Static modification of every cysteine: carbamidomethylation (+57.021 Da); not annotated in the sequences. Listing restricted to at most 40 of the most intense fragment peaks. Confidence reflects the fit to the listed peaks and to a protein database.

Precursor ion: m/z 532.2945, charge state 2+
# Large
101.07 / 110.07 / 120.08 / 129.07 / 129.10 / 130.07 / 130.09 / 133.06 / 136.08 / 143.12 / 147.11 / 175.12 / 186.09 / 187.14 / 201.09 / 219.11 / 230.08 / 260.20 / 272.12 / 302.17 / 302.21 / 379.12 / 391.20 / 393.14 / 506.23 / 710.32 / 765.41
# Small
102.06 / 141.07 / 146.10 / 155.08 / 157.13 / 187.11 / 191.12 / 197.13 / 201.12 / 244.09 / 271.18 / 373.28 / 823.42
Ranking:
1. AGGLDNYLLK - very strong, 99%
PTMs: none | Formula: C48H78N12O15 | Monoisotopic mass: 1062.5710 Da | Mass error: +3.3 ppm | Cleavages seen: 6 of 9 | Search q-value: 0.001 | Source protein: Large ribosomal subunit protein bL28m (PTTT1_LOCUS38597, A0A8J9TIJ5) | Residues the ladder does not order: A1-G2, D5-Y7
Peak annotations:
136.08	imm(Y)
129.10	y1-H2O
147.11	y1
393.14	internal DNY
129.07	b2
260.20	y2
130.09	y1-NH3
765.41	y6
101.07	a2
186.09	b3
506.23	internal LDNY
391.20	internal NYL
373.28	y3

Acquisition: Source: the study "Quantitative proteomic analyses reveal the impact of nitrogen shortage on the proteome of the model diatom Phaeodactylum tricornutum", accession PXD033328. The sample analysed here came from Phaeodactylum tricornutum. Sample conditions: strain: Pt1 CCMP2561; material: cells; time: 7 days. Proteins were digested with trypsin. MS/MS on Q Exactive HF, fragmentation by HCD.